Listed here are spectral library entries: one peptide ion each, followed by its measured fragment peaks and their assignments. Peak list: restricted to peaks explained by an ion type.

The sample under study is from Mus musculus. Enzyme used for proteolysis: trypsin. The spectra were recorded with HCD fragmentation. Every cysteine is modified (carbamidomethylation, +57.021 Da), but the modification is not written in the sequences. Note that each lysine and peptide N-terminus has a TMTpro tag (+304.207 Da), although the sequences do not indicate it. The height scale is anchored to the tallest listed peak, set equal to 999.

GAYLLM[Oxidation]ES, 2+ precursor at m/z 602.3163
136.076 22 imm Y
217.082 192 y_2-H2O
235.092 23 y_2
249.090 52 internal M[Oxidation]E-CO
259.075 80 internal M[Oxidation]E-H2O
261.127 63 internal LM[Oxidation]
277.085 158 internal M[Oxidation]E
318.130 37 y_3-CH4SO
362.236 27 b_1
364.117 56 y_3-H2O
382.128 90 y_3
390.169 31 internal LM[Oxidation]E
405.278 17 a_2
431.214 13 y_4-CH4SO
433.273 112 b_2
495.212 12 y_4
568.342 61 a_3
570.317 81 precursor-CH4SO++
596.336 526 b_3
681.426 85 a_4
709.419 999 b_4
794.509 48 a_5
822.504 525 b_5
905.542 41 b_6-CH4SO
969.540 79 b_6
Match probability: 99%

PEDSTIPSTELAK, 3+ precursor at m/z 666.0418
157.097 58 internal PS-CO
167.081 68 internal PS-H2O
185.092 98 internal PS
203.103 27 internal TE-CO
213.087 25 internal TE-H2O
231.098 66 internal TE
268.129 175 internal PST-H2O
286.140 47 internal PST
305.214 58 cleaved tag
344.182 28 internal TEL
415.182 221 internal PSTE
424.264 36 y_5-H2O++
451.320 577 y_1
516.307 27 y_7-H2O++
522.357 779 y_2
525.312 211 y_7++
528.267 82 internal PSTEL
531.310 67 b_2
599.304 41 internal PSTELA
635.441 379 y_3
646.337 176 b_3
715.359 80 b_4-H2O
733.369 111 b_4
746.474 24 y_4-H2O
764.484 154 y_4
806.422 57 a_5
816.406 469 b_5-H2O
834.416 657 b_5
865.532 87 y_5
919.506 135 a_6
929.490 324 b_6-H2O
947.500 999 b_6
952.564 87 y_6
1031.604 36 y_7-H2O
1049.616 396 y_7
1361.678 30 b_10
Match probability: 99%

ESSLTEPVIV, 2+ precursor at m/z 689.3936
169.134 330 internal PV-CO
197.128 286 internal PV
213.087 32 internal TE-H2O
213.160 10 y_2-H2O
215.139 10 internal LT
227.103 13 internal EP
231.098 31 internal TE
231.170 181 y_2
310.213 83 internal PVI
326.171 11 internal EPV
328.151 14 internal TEP
427.292 87 y_4
434.257 55 b_1
521.290 34 b_2
590.311 38 b_3-H2O
608.321 128 b_3
693.410 33 a_4
703.395 44 b_4-H2O
721.405 237 b_4
794.458 12 a_5
804.442 165 b_5-H2O
822.453 202 b_5
923.501 75 a_6
933.485 199 b_6-H2O
951.492 999 b_6
1048.549 64 b_7
1119.622 49 a_8
1129.607 14 b_8-H2O
1147.616 284 b_8
Match probability: 99%